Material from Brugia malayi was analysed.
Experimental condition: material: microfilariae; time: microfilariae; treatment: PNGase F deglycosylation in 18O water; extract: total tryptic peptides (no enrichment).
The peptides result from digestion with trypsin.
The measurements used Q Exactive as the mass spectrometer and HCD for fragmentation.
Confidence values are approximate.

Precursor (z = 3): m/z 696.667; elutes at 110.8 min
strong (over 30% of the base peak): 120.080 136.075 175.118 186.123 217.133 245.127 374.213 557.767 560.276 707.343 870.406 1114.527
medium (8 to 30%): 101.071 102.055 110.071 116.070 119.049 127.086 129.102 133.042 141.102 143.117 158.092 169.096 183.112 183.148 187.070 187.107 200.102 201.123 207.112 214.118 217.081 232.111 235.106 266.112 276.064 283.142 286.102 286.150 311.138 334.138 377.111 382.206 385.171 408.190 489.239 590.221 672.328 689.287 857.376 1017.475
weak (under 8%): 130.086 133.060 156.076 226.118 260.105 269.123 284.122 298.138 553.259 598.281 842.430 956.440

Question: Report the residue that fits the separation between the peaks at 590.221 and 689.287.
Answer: The gap amounts to 99.066; the matching residue is valine (V) at residue mass 99.068.

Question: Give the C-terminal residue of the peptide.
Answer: Residue: arginine (R).

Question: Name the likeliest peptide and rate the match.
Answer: NVTDC[Carbamidomethyl]VVSVPFYFADAQR (99%)

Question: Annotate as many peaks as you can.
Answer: 101.071 = imm(Q) | 120.080 = imm(F) | 133.042 = imm(C(cam)) | 136.075 = imm(Y) | 158.092 = y1-17 | 169.096 = internal VS-18 | 175.118 = y1 | 183.112 = internal VT-18 | 186.123 = a2 | 187.070 = internal AD | 187.107 = internal VS | 200.102 = internal AQ | 201.123 = internal VT | 214.118 = b2 | 217.081 = internal TD | 217.133 = internal PF-28 | 232.111 = internal C[Carbamidomethyl]V-28 | 245.127 = internal PF | 260.105 = internal C[Carbamidomethyl]V | 276.064 = internal DC[Carbamidomethyl] | 283.142 = internal FY-28 | 286.150 = y2-17 | 298.138 = b3-17 | 311.138 = internal FY | 334.138 = internal FAD | 374.213 = y3 | 377.111 = internal TDC[Carbamidomethyl] | 408.190 = internal PFY | 489.239 = y4 | 557.767 = y9^2+ | 560.276 = y5 | 590.221 = b5 | 689.287 = b6 | 707.343 = y6 | 857.376 = b8-18 | 870.406 = y7 | 956.440 = b9-18 | 1017.475 = y8 | 1114.527 = y9

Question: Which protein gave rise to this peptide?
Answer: BMA-HSP-110 (bma-hsp-110, A0A0K0IYH1), residues 138 to 155.